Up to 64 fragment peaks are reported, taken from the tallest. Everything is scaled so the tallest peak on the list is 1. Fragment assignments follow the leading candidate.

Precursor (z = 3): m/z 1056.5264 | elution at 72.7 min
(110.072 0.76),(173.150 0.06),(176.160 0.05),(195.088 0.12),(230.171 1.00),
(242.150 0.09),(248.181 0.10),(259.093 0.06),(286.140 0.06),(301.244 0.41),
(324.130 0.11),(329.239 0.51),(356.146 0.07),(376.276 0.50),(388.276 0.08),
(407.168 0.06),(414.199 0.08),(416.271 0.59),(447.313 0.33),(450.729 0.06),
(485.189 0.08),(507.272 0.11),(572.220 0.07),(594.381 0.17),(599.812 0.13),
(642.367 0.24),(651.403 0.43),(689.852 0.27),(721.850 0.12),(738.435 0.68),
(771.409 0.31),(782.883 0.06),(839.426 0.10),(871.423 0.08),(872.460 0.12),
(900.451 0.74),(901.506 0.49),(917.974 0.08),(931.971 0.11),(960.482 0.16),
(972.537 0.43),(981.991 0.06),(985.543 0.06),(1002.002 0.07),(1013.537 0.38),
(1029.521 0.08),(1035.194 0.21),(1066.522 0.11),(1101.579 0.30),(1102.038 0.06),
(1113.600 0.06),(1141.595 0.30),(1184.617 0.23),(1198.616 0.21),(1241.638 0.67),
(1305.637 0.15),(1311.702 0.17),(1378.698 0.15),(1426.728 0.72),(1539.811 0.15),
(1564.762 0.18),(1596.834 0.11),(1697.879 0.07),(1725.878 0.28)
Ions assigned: {"376.28": "y1 +K(tmt)", "447.31": "y2 +A", "594.38": "y3 +F", "651.40": "y4 +G", "738.44": "y5 +S", "901.51": "y6 +Y", "972.54": "y7 +A", "1101.58": "y8 +E", "1305.64": "y10 +GM(ox)", "721.85": "y11²⁺ +H", "871.42": "y14²⁺ +IGE", "329.24": "b1 +(tmt)-V", "416.27": "b2 +S", "642.37": "b4 +PE", "771.41": "b5 +E", "900.45": "b6 +E", "1013.54": "b7 +L", "1141.60": "b8 +Q", "1198.62": "b9 +G", "1311.70": "b10 +L", "1426.73": "b11 +D", "1539.81": "b12 +I", "1596.83": "b13 +G", "1725.88": "b14 +E", "931.97": "b15²⁺ +H", "960.48": "b16²⁺ +G", "1184.62": "y9-CH4SO", "1241.64": "y10-CH4SO", "1378.70": "y11-CH4SO", "689.85": "y11-CH4SO²⁺", "1564.76": "y13-CH4SO", "839.43": "y14-CH4SO²⁺", "301.24": "a1", "388.28": "a2", "872.46": "a6", "985.54": "a7", "1113.60": "a8", "1697.88": "a14", "1035.19": "prec-CH4SO³⁺", "195.09": "int HG", "242.15": "int LQ", "259.09": "int EE", "286.14": "int GLD", "324.13": "int GEH", "356.15": "int PEE", "414.20": "int QGLD", "485.19": "int PEEE", "110.07": "immonium H", "230.17": "cleaved tag"}
Top candidate: (tmt)-VSPEEELQGLDIGEHGM(ox)EAYSGFAK(tmt)
Conf.: 0.99
Next best: none close
Chemical formula: C133[13C]8H217N31[15N]2O47S | Calculated monoisotopic mass: 3166.5534 Da | Precursor mass error: +1.2 ppm | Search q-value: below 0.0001

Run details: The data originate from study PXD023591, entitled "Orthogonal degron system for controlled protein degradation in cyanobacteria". Sample: Synechococcus elongatus PCC 7942 = FACHB-805. Conditions of this sample: strain: PCC 7942; method: TMT labelling, nanoLC-MS/MS Q Exactive HF-X, HCD DDA; mixed conditions: uninduced, 2 h induced, 4 h induced degron system (3 replicates each). Digest: trypsin.